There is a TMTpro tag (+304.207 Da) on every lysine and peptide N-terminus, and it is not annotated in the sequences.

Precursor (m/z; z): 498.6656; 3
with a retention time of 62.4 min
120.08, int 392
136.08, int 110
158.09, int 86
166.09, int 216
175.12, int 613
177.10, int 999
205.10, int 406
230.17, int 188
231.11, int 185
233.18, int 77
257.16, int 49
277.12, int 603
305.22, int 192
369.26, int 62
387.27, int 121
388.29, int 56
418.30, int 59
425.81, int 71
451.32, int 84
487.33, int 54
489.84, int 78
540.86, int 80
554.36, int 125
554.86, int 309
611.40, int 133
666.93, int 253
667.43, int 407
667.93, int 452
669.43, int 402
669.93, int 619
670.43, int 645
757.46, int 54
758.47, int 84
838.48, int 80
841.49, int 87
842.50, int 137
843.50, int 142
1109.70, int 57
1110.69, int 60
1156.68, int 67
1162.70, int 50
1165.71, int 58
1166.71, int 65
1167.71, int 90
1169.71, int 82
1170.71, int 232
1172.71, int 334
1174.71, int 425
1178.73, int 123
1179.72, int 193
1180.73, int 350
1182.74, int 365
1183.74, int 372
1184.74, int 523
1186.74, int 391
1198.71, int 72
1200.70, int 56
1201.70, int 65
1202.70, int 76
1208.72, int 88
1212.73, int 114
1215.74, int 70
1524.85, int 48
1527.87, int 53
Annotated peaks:
158.09  y1-17
175.12  y1
257.16  y2-17
305.22  whole tag
369.26  b1^2
387.27  y3
425.81  b2^2
489.84  b3^2
554.36  b4^2
757.46  y6
Possible identities: {"KLQELVR": "very likely, 85%", "KQLEVIR": "long shot, 5%"}
The fragments do not clearly separate these candidates.
Molecular formula: C55[13C]14H122N14[15N]4O17 | Theoretical neutral mass: 1492.9586 Da | Precursor error: +10.9 ppm | Cleavages seen: 5 of 6 | Order not fixed by the main ion series: L5-V6

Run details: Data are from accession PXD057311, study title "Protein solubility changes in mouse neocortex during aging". Derived from Mus musculus. Sample conditions: run type: fraction series; material: neocortex; fraction: basic pH fraction 20. The peptides result from digestion with trypsin. For these measurements the instrument was Orbitrap Exploris 480 and fragmentation was done by HCD.